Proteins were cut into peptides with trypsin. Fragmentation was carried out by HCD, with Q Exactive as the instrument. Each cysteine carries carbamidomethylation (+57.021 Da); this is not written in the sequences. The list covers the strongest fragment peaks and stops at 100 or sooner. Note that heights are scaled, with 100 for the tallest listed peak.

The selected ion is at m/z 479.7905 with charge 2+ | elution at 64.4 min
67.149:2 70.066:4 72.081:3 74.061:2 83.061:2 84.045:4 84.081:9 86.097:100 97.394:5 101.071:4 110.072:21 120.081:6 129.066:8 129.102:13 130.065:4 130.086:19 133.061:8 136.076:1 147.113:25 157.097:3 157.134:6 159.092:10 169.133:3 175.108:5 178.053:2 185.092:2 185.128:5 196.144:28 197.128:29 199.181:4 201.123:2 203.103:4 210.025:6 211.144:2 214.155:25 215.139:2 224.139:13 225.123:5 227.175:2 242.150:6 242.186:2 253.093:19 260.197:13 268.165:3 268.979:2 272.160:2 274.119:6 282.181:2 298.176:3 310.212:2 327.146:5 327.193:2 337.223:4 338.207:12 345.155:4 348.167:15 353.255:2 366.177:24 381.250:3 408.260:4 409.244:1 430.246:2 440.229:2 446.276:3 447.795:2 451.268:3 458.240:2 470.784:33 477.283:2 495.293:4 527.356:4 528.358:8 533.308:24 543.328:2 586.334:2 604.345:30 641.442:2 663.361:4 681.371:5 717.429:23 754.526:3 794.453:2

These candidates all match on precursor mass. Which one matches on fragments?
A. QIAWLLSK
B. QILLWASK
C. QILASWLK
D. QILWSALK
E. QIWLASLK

C

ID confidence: very strong
Peak labels: 84.045 Q-NH3 immonium, 84.081 K-NH3 immonium, 86.097 L/I immonium, 101.071 a1, 129.102 y1-H2O, 130.086 y1-NH3, 147.113 y1, 157.134 internal LA-CO, 159.092 W immonium, 185.128 internal LA, 199.181 internal IL-CO, 214.155 a2, 224.139 b2-H2O, 225.123 b2-NH3, 227.175 internal IL, 242.150 b2, 242.186 y2-H2O, 260.197 y2, 272.160 internal LAS, 274.119 internal SW, 327.146 internal ASW-H2O, 337.223 b3-H2O, 338.207 b3-NH3, 345.155 internal ASW, 408.260 b4-H2O, 409.244 b4-NH3, 446.276 y3, 458.240 internal LASW, 470.784 p-H2O^2+, 495.293 b5-H2O, 533.308 y4, 586.334 y5-H2O, 604.345 y5, 681.371 b6-H2O, 717.429 y6, 794.453 b7-H2O